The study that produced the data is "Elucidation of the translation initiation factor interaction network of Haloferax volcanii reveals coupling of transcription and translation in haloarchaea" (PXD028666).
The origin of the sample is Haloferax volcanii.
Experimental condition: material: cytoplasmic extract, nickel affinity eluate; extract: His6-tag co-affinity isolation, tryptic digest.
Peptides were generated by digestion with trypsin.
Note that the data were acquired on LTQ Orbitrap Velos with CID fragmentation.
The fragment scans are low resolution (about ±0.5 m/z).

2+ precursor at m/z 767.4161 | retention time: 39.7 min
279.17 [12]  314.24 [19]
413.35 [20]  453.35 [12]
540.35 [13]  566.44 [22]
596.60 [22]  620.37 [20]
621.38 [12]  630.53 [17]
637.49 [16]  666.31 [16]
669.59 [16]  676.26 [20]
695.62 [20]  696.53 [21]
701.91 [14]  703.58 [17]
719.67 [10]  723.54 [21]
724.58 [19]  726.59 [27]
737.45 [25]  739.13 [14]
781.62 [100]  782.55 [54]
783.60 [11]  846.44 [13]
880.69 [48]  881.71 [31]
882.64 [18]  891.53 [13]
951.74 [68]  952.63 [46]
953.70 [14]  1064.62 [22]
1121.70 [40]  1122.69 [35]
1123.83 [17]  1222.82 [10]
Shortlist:
  NAQVGIAVGQGGHVAR - almost certain, 99%
Elemental formula: C64H108N24O20
Calculated mass: 1532.8172 Da
Precursor error: +0.3 ppm
Matched intensity: 57%
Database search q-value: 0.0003
Protein: NAD(P)/FAD-dependent oxidoreductase (JK351_17155, A0A8T5C4U4)
Residues: 192-207
Fragment assignments:
596.60 → y6
781.62 → y8
880.69 → y9
951.74 → y10
1064.62 → y11
1121.70 → y12
314.24 → b3
413.35 → b4
453.35 → b5-NH3
566.44 → b6-NH3
637.49 → b7-NH3
782.55 → y8 isotope
881.71 → y9 isotope
952.63 → y10 isotope
1122.69 → y12 isotope